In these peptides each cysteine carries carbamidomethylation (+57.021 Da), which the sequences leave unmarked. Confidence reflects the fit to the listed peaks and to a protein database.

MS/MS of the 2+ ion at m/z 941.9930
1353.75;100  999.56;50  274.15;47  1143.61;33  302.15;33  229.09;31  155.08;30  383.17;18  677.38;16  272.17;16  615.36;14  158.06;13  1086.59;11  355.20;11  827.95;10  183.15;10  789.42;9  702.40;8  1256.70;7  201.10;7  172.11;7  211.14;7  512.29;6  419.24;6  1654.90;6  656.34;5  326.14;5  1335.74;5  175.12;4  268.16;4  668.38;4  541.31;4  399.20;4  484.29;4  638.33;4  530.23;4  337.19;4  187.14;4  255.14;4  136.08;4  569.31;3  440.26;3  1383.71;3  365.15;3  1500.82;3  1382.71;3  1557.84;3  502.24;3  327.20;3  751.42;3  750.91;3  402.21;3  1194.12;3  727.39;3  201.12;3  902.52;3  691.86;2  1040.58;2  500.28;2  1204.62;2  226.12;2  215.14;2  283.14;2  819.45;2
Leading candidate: [+43.0058]-GGAPGFPLGSPLSSPVFPR
Reliability: confident, 99%
Chemical formula: C87H131N23O24 | Precursor neutral mass: 1881.971 Da | Order not shown by the fragments: G1-G2, P11-L12, P15-V16
Assigned peaks:
175.12 → y1
272.17 → y2
419.24 → y3
615.36 → y5
702.40 → y6
789.42 → y7
999.56 → y9
500.28 → y9(2+)
1086.59 → y10
1143.61 → y11
1256.70 → y12
1353.75 → y13
677.38 → y13(2+)
1500.82 → y14
750.91 → y14(2+)
1557.84 → y15
1654.90 → y16
827.95 → y16(2+)
158.06 → b2
229.09 → b3
326.14 → b4
383.17 → b5
530.23 → b6
255.14 → y2-NH3
402.21 → y3-NH3
1335.74 → y13-H2O
668.38 → y13-H2O(2+)
365.15 → b5-H2O
201.10 → a3
502.24 → a6
155.08 → int. PG
183.15 → int. PL-CO
201.12 → int. LS
211.14 → int. PL
226.12 → int. GAP
268.16 → int. PLG
283.14 → int. GAPG
302.15 → int. PGF
355.20 → int. PLGS
399.20 → int. PGFP
512.29 → int. PGFPL
569.31 → int. PGFPLG
751.42 → y14(2+) 13C

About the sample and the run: Organism(s): Homo sapiens. Recorded for this sample: material: saphenous vein tissue; clinical group: varicose vein; extract: 4 M guanidine hydrochloride extract. Fragmentation mode: HCD.